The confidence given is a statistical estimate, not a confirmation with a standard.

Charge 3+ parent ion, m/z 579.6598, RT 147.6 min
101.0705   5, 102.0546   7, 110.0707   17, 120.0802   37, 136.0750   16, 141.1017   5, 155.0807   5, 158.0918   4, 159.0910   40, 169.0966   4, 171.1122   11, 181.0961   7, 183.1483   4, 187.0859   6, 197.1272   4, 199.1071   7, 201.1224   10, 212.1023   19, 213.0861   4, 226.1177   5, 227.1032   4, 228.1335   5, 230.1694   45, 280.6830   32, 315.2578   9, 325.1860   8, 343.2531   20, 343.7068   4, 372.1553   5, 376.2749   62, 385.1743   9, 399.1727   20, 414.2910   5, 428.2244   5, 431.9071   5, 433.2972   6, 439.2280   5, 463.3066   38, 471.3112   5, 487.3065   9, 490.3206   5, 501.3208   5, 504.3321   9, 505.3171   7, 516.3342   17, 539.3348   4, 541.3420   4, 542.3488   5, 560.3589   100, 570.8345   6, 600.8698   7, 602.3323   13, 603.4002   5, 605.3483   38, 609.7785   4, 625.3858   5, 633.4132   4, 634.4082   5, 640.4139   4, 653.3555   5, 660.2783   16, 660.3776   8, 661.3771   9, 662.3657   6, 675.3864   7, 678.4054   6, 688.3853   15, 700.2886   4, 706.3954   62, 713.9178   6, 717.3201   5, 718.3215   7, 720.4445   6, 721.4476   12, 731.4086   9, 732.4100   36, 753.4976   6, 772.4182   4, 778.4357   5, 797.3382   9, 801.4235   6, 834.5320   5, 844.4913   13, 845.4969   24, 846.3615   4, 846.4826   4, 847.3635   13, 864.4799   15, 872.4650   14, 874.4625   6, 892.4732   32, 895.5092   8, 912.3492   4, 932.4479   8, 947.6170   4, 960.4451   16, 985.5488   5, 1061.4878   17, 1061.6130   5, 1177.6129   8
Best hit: [+229.1629]-IFN[+0.9840]TWLGDPSK[+229.1629]
Certainty: very high
Modifications: a TMT 6/10/11-plex tag on the N-terminus, deamidation on N3 and a TMT 6/10/11-plex tag on K11; Molecular formula: C76[13C]8H127N15[15N]2O22; Monoisotopic mass: 1735.9551 Da; Explained intensity: 54%; Backbone bonds with an ion: 10 of 10; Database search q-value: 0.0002; Source protein: 4-aminobutyrate aminotransferase, mitochondrial (ABAT, A0ABI7WPM3); Residues: 378-388; Protein's organism: Felis catus; Observed mass: 1735.958 Da; Residues whose order the peaks leave open: none
Annotation:
| m/z | ion |
|---|---|
| 120.0802 | immonium F |
| 159.0910 | immonium W |
| 171.1122 | int LG |
| 213.0861 | int DP |
| 230.1694 | cleaved tag |
| 280.6830 | y3++ |
| 315.2578 | a1 |
| 343.2531 | b1 |
| 376.2749 | y1 |
| 463.3066 | y2 |
| 490.3206 | b2 |
| 542.3488 | y3-H2O |
| 560.3589 | y3 |
| 605.3483 | b3 |
| 675.3864 | y4 |
| 678.4054 | a4 |
| 688.3853 | b4-H2O |
| 706.3954 | b4 |
| 732.4100 | y5 |
| 845.4969 | y6 |
| 864.4799 | a5 |
| 874.4625 | b5-H2O |
| 892.4732 | b5 |
| 1177.6129 | b8 |

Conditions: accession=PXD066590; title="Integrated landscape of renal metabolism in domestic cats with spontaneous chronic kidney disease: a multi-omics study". Organism of origin: Felis catus. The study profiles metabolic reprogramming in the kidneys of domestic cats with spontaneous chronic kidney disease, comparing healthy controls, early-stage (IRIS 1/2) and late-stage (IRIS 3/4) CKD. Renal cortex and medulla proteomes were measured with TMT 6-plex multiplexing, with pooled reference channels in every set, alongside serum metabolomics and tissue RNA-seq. Experimental condition: material: kidney cortex. Digestion was done with trypsin. Recorded on Orbitrap Fusion Lumos.